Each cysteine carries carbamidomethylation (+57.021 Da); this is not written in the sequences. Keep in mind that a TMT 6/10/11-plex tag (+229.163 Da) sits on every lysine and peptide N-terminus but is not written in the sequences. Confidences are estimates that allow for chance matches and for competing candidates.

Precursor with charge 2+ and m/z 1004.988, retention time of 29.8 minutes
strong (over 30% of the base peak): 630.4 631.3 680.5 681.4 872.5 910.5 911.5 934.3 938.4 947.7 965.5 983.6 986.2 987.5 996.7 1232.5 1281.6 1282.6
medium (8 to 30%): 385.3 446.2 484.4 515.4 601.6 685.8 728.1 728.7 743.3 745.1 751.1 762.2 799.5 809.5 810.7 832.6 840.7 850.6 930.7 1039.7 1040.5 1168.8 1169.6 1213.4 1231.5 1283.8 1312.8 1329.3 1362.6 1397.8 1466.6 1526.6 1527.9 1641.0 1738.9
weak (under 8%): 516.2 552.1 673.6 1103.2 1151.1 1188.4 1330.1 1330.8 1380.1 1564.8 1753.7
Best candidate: SES(+79.97)DLEETEPVVIPR - likely, 80%; or S(+79.97)ESDLEETEPVVIPR - long shot, 20%
Measured neutral mass: 2007.961 Da
Annotation for the first candidate: 385.3 is y_3; 446.2 is b_2; 484.4 is y_4; 515.4 is b_3-H3PO4; 630.4 is b_4-H3PO4; 631.3 is b_4-H3PO4 isotope; 680.5 is y_6; 681.4 is y_6 isotope; 728.1 is b_4; 743.3 is b_5-H3PO4; 809.5 is y_7; 872.5 is b_6-H3PO4; 910.5 is y_8; 1039.7 is y_9; 1040.5 is y_9 isotope; 1168.8 is y_10; 1231.5 is b_9-H3PO4; 1281.6 is y_11

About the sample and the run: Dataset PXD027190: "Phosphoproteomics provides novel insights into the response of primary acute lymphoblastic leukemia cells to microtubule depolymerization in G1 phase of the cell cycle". Sample species: Homo sapiens. The digest was prepared with trypsin. Run on Orbitrap Fusion Lumos. Fragment masses are of low resolution, good to about 0.5 m/z.